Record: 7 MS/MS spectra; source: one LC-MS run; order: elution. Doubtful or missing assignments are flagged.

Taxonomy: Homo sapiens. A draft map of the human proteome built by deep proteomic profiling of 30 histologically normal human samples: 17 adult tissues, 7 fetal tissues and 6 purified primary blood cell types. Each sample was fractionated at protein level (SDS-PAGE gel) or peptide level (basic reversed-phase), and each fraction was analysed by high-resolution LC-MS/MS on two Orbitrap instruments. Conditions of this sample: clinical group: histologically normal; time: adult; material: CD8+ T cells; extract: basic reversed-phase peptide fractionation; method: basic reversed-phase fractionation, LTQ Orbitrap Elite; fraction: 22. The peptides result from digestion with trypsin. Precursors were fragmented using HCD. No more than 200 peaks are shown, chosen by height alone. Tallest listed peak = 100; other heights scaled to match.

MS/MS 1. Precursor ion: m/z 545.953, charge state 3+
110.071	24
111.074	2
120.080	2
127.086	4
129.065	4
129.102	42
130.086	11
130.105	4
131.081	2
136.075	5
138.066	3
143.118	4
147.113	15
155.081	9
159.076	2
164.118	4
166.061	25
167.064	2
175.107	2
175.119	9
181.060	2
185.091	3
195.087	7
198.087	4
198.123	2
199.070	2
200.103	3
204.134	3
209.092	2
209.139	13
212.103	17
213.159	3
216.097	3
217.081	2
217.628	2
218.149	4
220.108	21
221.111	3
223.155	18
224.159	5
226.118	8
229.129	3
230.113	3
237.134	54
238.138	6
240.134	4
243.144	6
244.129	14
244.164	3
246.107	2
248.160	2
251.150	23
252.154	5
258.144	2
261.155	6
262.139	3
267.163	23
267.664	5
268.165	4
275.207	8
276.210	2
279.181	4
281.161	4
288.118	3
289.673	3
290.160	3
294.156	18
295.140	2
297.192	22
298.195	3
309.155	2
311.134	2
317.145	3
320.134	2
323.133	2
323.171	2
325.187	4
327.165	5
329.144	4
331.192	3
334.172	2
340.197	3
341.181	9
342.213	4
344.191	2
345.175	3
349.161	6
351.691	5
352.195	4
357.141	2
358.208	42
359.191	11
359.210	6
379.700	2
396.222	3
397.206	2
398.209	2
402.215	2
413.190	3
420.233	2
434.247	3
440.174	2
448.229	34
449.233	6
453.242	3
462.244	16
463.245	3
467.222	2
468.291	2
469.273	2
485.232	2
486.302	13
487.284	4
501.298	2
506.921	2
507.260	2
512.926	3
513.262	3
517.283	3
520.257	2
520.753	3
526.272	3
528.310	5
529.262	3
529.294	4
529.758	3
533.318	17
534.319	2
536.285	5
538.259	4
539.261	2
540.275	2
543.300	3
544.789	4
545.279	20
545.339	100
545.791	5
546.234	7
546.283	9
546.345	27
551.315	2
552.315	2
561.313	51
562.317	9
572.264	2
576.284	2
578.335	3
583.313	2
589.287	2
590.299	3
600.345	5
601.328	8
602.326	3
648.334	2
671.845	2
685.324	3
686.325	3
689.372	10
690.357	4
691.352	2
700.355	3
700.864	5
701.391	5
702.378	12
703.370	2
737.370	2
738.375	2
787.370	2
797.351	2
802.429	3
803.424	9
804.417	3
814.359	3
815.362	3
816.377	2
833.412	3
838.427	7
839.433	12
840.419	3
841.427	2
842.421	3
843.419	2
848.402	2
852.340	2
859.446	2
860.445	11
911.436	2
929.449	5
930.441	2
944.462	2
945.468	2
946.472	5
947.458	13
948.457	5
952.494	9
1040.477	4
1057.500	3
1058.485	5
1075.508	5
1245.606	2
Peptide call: VHGPGIQSGTTN(deam)KPNK - 99%
Monoisotopic mass: 1634.8376 Da
Protein: Filamin-A (FLNA, P21333)
Location: 1360-1375
Neutral mass: 1634.837 Da
What each peak is: [(237.134, "b2"), (561.313, "b6"), (358.208, "y3"), (129.102, "y1-18"), (448.229, "b5"), (110.071, "immonium H"), (294.156, "b3"), (212.103, "int PN"), (533.318, "a6"), (147.113, "y1"), (244.129, "y2-17"), (486.302, "y4"), (209.139, "a2"), (702.378, "y6"), (860.445, "y8"), (130.086, "y1-17"), (689.372, "b7"), (155.081, "int GP"), (803.424, "y7"), (341.181, "y3-17"), (562.317, "b6 isotope"), (601.328, "y5"), (195.087, "int HG"), (261.155, "y2"), (359.210, "y3 isotope"), (238.138, "b2 isotope"), (243.144, "y2-18"), (349.161, "int HGPG"), (449.233, "b5 isotope"), (327.165, "int TN(deam)K-18"), (351.691, "y6^2+"), (198.087, "int QS-18"), (268.165, "int PGI"), (281.161, "b6^2+"), (127.086, "int GP-28"), (325.187, "int GPGI"), (130.105, "y1-18 isotope"), (513.262, "y15^3+ isotope"), (345.175, "int TN(deam)K"), (340.197, "y3-18"), (396.222, "int PGIQ"), (216.097, "int QS"), (529.758, "y10-17^2+"), (700.355, "y14^2+"), (543.300, "b6-18"), (529.262, "y10-18^2+"), (602.326, "y5 isotope"), (512.926, "y15^3+"), (469.273, "y4-17"), (246.107, "int SGT"), (199.070, "int TN(deam)-18"), (402.215, "y7^2+"), (534.319, "a6 isotope"), (468.291, "y4-18"), (671.845, "y13^2+"), (111.074, "immonium H isotope"), (217.081, "int TN(deam)"), (420.233, "a5"), (379.700, "b8-18^2+"), (540.275, "parent-17^3+"), (131.081, "y2^2+"), (159.076, "int GT")]
Likely interfering peptide: HLTGEFEKK (2+, m/z 544.79): b2 251.150, y2 275.207, b3 352.195, b5 538.259, y4 551.315, b6 685.324, y7 838.427

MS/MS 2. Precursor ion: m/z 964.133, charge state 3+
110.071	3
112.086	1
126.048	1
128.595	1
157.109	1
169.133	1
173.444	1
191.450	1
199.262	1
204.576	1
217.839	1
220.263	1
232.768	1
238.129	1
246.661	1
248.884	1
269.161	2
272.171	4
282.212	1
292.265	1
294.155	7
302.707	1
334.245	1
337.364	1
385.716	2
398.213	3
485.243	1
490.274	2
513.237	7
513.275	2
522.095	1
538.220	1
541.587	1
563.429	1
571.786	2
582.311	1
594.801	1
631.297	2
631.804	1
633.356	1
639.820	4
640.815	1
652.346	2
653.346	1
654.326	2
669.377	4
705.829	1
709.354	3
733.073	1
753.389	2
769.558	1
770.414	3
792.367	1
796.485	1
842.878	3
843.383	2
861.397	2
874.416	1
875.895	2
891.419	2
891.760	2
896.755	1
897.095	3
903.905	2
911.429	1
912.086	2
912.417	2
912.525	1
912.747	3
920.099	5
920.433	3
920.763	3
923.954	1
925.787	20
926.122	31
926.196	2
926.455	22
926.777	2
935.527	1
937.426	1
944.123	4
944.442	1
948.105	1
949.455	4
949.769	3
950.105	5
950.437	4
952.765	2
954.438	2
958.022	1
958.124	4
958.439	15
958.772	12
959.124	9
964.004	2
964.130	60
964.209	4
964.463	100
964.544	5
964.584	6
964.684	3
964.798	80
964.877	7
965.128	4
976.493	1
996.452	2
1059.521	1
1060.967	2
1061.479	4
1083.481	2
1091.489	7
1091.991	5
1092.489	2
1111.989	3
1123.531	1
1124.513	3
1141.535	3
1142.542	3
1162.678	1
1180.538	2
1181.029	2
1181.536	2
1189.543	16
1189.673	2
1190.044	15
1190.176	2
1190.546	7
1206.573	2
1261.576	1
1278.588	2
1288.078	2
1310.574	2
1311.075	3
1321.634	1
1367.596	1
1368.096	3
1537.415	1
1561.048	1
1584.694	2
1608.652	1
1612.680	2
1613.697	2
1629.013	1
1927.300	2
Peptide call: DSPGRPVPVATETSSMHGANETPSGRPR - 90%
Monoisotopic mass: 2889.3788 Da
Protein: Transforming acidic coiled-coil-containing protein 3 (TACC3, Q9Y6A5)
Location: 569-596
Neutral mass: 2889.377 Da
What each peak is: [(964.463, "parent^3+ isotope"), (964.130, "parent^3+"), (926.122, "y27^3+ isotope"), (926.455, "y27^3+ 2nd isotope"), (925.787, "y27^3+"), (958.439, "parent-17^3+"), (958.772, "parent-17^3+ isotope"), (1091.489, "y21^2+"), (513.237, "b5"), (1091.991, "y21^2+ isotope"), (272.171, "y2"), (669.377, "y6"), (639.820, "y12^2+"), (958.124, "parent-18^3+"), (842.878, "y16^2+"), (770.414, "y7"), (709.354, "b7"), (398.213, "int SPGR"), (110.071, "immonium H"), (631.297, "y12-17^2+"), (996.452, "b20^2+"), (1060.967, "b21^2+"), (843.383, "y16^2+ isotope"), (1092.489, "y21^2+ 2nd isotope"), (652.346, "y6-17"), (903.905, "b18^2+"), (654.326, "b13^2+"), (385.716, "y7^2+"), (753.389, "y7-17"), (485.243, "a5"), (1261.576, "y12-17"), (594.801, "b12-18^2+"), (653.346, "y6-17 isotope"), (1123.531, "y11-18"), (792.367, "y15^2+"), (157.109, "y1-18"), (631.804, "y12-17^2+ isotope"), (112.086, "immonium R-17")]

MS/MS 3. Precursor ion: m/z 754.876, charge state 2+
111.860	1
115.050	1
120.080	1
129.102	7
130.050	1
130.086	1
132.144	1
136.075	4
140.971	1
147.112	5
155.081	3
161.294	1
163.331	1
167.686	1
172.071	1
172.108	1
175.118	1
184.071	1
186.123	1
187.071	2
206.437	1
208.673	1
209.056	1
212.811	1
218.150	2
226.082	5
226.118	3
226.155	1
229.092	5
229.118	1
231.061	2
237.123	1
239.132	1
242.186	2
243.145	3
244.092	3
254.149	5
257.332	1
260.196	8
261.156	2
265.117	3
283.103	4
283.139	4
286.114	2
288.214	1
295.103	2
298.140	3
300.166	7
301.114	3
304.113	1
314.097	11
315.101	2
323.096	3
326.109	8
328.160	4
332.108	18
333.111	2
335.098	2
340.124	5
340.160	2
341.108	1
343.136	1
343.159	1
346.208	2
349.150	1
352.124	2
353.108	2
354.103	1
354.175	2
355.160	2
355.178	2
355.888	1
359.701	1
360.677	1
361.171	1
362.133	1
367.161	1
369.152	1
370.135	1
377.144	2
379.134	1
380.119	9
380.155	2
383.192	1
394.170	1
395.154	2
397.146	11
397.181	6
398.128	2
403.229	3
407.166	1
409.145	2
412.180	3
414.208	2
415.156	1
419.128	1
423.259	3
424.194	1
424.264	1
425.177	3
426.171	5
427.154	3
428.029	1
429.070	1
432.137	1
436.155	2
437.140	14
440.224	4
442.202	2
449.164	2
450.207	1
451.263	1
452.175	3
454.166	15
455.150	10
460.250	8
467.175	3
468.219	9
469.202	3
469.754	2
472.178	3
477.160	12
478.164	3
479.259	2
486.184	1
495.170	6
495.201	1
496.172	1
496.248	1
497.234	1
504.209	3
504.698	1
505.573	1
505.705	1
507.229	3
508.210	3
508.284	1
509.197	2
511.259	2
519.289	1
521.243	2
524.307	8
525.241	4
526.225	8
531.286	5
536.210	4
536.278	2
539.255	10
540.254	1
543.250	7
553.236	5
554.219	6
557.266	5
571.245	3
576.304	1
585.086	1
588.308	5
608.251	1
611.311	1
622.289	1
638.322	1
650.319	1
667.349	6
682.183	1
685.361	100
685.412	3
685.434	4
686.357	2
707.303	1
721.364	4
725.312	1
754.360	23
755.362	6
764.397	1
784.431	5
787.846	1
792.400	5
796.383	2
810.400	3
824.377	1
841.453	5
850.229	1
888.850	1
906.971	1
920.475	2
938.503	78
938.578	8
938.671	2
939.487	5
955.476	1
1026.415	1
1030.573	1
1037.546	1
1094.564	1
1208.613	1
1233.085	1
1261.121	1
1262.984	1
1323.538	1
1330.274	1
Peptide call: ENGGGGVPGVPGAGGGAAK - 99%
Monoisotopic mass: 1507.7379 Da
Protein: B-cell lymphoma/leukemia 11B (BCL11B, Q9C0K0)
Location: 567-585
Neutral mass: 1507.737 Da
What each peak is: [(685.361, "y9"), (938.503, "y12"), (454.166, "b6-18"), (397.146, "b5-18"), (455.150, "b6-17"), (460.250, "y6"), (129.102, "y1-18"), (543.250, "a7"), (554.219, "b7-17"), (397.181, "int PGAGGG"), (147.112, "y1"), (340.124, "b4-18"), (588.308, "y8"), (226.082, "b2-18"), (553.236, "b7-18"), (254.149, "int GVP"), (841.453, "y11"), (229.092, "int NGG"), (531.286, "y7"), (784.431, "y10"), (283.103, "b3-18"), (283.139, "int PGAG"), (571.245, "b7"), (472.178, "b6"), (155.081, "int PG"), (403.229, "y5"), (226.118, "int PGA"), (244.092, "b2"), (301.114, "b3"), (346.208, "y4"), (340.160, "int PGAGG"), (218.150, "y2"), (469.754, "y12^2+"), (398.128, "b5-17"), (479.259, "int PGVPGA"), (286.114, "int NGGG"), (172.071, "int NG"), (707.303, "b9-18"), (341.108, "b4-17"), (415.156, "b5"), (519.289, "y13^2+"), (130.086, "y1-17"), (115.050, "int GG")]

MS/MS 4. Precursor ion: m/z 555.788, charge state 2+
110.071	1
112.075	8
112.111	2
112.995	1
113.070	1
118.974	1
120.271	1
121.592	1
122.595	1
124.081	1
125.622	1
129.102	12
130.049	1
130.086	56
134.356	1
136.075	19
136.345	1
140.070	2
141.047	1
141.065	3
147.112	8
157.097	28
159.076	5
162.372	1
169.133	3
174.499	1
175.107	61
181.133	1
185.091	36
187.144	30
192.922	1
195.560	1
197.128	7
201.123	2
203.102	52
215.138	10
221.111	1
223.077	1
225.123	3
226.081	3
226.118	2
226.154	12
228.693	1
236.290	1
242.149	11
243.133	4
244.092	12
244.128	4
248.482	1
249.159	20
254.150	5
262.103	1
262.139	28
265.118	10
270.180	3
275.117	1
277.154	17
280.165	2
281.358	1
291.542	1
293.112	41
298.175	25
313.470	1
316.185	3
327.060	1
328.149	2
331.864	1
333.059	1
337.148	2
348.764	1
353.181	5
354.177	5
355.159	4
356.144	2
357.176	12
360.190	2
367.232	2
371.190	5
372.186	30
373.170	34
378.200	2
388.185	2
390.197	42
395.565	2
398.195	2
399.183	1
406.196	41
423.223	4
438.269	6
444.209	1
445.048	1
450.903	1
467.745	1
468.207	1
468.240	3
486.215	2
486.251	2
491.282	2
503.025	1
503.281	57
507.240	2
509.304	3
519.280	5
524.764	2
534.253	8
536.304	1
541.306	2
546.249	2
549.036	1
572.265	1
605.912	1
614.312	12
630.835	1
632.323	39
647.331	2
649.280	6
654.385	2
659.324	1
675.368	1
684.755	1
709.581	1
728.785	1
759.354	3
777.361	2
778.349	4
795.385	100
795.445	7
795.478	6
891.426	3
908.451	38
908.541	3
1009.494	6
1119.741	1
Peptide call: TTIYEIQDK - 99%
Monoisotopic mass: 1109.5605 Da
Protein: Pyrin and HIN domain-containing protein 1 (PYHIN1, Q6K0P9)
Location: 341-349
Neutral mass: 1109.561 Da
What each peak is: [(795.385, "y6"), (175.107, "a2"), (503.281, "y4"), (130.086, "y1-17"), (203.102, "b2"), (390.197, "y3"), (293.112, "int YE"), (406.196, "int IYE"), (632.323, "y5"), (185.091, "b2-18"), (373.170, "y3-17"), (187.144, "int TI-28"), (372.186, "y3-18"), (262.139, "y2"), (298.175, "b3-18"), (249.159, "int IY-28"), (136.075, "immonium Y"), (277.154, "int IY"), (129.102, "y1-18"), (357.176, "int IQD"), (614.312, "y5-18"), (244.092, "int QD"), (242.149, "int IQ"), (265.118, "int YE-28"), (215.138, "int TI"), (147.112, "y1"), (534.253, "int YEIQ"), (197.128, "int TI-18"), (371.190, "int EIQ"), (519.280, "int IYEI"), (353.181, "int EIQ-18"), (244.128, "y2-18"), (243.133, "int EI"), (225.123, "int EI-18"), (316.185, "b3"), (507.240, "int TIYE"), (486.215, "int EIQD"), (378.200, "int TIY"), (360.190, "int TIY-18"), (486.251, "y4-17"), (398.195, "y6^2+"), (388.185, "int IYE-18")]

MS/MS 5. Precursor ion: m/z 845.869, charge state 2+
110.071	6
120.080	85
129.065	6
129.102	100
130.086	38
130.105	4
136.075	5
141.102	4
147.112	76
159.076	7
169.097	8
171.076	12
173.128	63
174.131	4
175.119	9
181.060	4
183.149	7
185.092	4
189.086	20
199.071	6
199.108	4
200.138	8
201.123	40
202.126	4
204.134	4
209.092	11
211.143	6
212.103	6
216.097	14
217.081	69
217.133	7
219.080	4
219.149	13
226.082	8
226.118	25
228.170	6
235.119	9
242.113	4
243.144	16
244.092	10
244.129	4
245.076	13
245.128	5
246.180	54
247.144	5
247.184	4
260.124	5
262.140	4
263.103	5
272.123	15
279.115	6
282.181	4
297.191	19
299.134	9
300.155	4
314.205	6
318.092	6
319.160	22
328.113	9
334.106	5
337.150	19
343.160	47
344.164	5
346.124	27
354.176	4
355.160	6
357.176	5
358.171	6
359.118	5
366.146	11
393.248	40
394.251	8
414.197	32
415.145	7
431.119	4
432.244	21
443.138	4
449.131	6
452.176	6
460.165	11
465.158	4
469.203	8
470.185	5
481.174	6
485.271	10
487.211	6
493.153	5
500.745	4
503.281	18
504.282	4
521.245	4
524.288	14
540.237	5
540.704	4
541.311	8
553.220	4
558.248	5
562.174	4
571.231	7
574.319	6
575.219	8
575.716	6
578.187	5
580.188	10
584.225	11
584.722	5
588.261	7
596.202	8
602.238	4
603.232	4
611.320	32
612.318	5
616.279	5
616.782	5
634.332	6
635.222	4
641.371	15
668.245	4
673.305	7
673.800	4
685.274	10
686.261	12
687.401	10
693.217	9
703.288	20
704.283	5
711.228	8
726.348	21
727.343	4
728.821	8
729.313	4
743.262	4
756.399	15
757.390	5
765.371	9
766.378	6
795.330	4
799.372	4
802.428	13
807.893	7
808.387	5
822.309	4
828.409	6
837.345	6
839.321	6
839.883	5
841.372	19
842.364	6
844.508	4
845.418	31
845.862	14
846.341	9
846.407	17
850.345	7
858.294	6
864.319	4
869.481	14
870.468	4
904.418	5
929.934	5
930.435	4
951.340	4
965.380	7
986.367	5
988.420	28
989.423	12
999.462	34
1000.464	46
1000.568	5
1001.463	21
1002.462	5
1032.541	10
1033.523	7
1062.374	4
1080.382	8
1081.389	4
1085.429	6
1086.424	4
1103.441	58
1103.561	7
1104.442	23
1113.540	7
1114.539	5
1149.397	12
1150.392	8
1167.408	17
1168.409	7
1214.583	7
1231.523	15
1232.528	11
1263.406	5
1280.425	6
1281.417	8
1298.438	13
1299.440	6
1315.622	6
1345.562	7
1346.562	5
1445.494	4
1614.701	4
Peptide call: TDENKDFDDSMFVK - 99%
Monoisotopic mass: 1689.7192 Da
Protein: TPR and ankyrin repeat-containing protein 1 (TRANK1, O15050)
Location: 1682-1695
Neutral mass: 1689.723 Da
What each peak is: [(129.102, "y1-18"), (120.080, "immonium F"), (147.112, "y1"), (217.081, "b2"), (246.180, "y2"), (393.248, "y3"), (130.086, "y1-17"), (611.320, "y5"), (346.124, "b3"), (726.348, "y6"), (189.086, "a2"), (703.288, "b6"), (841.372, "y7"), (845.862, "parent^2+"), (524.288, "y4"), (686.261, "b6-17"), (584.225, "b10^2+"), (460.165, "b4"), (366.146, "int SMF"), (685.274, "b6-18"), (328.113, "b3-18"), (728.821, "y12-18^2+"), (394.251, "y3 isotope"), (575.219, "b10-18^2+"), (965.380, "b8"), (673.305, "y11^2+"), (588.261, "b5"), (571.231, "b5-17"), (487.211, "int DENK"), (481.174, "int DSMF"), (199.071, "b2-18"), (228.170, "y2-18"), (575.716, "b10-18^2+ isotope"), (449.131, "int DDSM"), (358.171, "int NKD"), (837.345, "parent-17^2+"), (318.092, "int DDS"), (359.118, "int DEN"), (616.782, "y10^2+ isotope"), (612.318, "y5 isotope"), (334.106, "int DSM"), (584.722, "b10^2+ isotope"), (493.153, "int DFDD"), (616.279, "y10^2+"), (465.158, "int FDDS"), (130.105, "y1-18 isotope"), (247.184, "y2 isotope"), (729.313, "y12-17^2+"), (443.138, "b4-17"), (540.704, "b9^2+")]

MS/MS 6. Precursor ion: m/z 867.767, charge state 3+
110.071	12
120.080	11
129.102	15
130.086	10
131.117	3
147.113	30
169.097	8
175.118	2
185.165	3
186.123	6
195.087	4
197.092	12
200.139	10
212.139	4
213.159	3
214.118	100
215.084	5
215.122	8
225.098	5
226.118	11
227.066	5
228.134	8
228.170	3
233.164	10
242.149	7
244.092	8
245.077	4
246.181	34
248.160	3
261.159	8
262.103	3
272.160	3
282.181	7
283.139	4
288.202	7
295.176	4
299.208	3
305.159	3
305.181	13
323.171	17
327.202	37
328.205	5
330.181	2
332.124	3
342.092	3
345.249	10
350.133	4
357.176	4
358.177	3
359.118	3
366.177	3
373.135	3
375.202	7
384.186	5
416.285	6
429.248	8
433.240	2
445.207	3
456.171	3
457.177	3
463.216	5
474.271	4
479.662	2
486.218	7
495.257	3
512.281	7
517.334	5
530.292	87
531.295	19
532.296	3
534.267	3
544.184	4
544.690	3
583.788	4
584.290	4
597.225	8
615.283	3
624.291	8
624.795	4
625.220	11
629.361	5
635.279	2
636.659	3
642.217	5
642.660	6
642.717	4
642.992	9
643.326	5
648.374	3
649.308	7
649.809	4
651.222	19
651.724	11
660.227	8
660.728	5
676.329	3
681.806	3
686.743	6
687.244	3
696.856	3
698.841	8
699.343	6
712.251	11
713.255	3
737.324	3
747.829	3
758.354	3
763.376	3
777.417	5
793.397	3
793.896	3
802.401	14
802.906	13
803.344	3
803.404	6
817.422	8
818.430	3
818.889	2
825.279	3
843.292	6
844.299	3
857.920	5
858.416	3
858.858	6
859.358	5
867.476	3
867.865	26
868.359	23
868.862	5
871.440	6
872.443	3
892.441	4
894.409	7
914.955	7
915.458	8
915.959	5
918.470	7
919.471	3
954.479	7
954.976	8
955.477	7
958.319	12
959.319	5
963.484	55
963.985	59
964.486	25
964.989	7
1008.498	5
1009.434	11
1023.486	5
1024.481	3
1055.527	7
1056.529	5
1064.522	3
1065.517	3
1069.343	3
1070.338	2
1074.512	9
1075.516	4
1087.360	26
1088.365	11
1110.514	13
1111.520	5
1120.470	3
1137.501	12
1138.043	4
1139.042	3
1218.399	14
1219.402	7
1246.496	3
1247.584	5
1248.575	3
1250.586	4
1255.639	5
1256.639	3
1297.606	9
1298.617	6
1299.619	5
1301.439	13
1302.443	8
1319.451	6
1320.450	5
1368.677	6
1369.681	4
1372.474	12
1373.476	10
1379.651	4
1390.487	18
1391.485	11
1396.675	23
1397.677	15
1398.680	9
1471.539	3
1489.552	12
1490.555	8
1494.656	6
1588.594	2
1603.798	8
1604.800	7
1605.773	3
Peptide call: VNLFSDPPQPNHSIHTGMVPQGTK - 99%
Monoisotopic mass: 2600.2806 Da
Protein: Microtubule organization protein AKNA (AKNA, Q7Z591)
Location: 473-496
Neutral mass: 2600.279 Da
What each peak is: [(214.118, "b2"), (530.292, "y5"), (963.985, "y18^2+ isotope"), (963.484, "y18^2+"), (327.202, "b3"), (147.113, "y1"), (964.486, "y18^2+ 2nd isotope"), (531.295, "y5 isotope"), (323.171, "int PPQ"), (129.102, "y1-18"), (802.401, "y15^2+"), (802.906, "y15^2+ isotope"), (305.181, "y3"), (197.092, "b2-17"), (110.071, "immonium H"), (226.118, "int PQ"), (120.080, "immonium F"), (200.139, "int NL-28"), (130.086, "y1-17"), (233.164, "int LF-28"), (1603.798, "y15"), (817.422, "y8"), (954.976, "y18-18^2+ isotope"), (215.122, "b2 isotope"), (915.458, "y17^2+ isotope"), (228.134, "int NL"), (261.159, "int LF"), (955.477, "y18-18^2+ 2nd isotope"), (918.470, "y9"), (954.479, "y18-18^2+"), (512.281, "y5-18"), (964.989, "y18^2+ 3rd isotope"), (1604.800, "y15 isotope"), (914.955, "y17^2+"), (375.202, "int NLF"), (1055.527, "y10"), (186.123, "a2"), (803.404, "y15^2+ 2nd isotope"), (225.098, "int HS"), (463.216, "int LFSD"), (384.186, "int PQGT"), (857.920, "y16-17^2+"), (629.361, "y6"), (328.205, "b3 isotope"), (1056.529, "y10 isotope"), (1255.639, "y12"), (915.959, "y17^2+ 2nd isotope"), (350.133, "int FSD"), (1138.043, "y21^2+"), (474.271, "b4"), (283.139, "int PQG"), (248.160, "y2"), (818.430, "y8 isotope"), (1064.522, "y20^2+"), (858.416, "y16-17^2+ isotope"), (696.856, "y13^2+"), (532.296, "y5 2nd isotope"), (534.267, "int PPQPN"), (1256.639, "y12 isotope"), (332.124, "int FSD-18"), (919.471, "y9 isotope"), (676.329, "b6"), (793.397, "y15-18^2+"), (793.896, "y15-18^2+ isotope"), (299.208, "a3"), (433.240, "y4")]

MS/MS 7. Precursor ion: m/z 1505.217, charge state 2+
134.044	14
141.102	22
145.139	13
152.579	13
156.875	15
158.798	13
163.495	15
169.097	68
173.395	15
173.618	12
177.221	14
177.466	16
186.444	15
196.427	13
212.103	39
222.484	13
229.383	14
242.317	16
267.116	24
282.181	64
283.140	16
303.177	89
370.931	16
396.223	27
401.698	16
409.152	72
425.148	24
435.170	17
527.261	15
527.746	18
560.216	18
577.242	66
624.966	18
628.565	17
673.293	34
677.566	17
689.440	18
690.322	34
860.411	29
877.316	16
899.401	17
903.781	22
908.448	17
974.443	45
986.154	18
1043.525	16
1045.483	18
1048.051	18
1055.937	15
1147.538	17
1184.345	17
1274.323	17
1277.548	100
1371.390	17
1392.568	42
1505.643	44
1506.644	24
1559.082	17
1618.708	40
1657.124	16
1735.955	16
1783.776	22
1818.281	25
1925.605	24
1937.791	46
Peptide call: YMNPAIVAPDGFDIIDMTAGGQINSDQR - 60%; else another sequence or form - 40%
Neutral mass: 3008.419 Da
What each peak is: [(303.177, "y2"), (409.152, "b3"), (577.242, "b5"), (282.181, "int PAI"), (974.443, "y9"), (673.293, "b6-17"), (690.322, "b6"), (860.411, "y7"), (396.223, "int NPAI"), (267.116, "a2"), (560.216, "b5-17"), (1045.483, "y10"), (283.140, "int NPA")]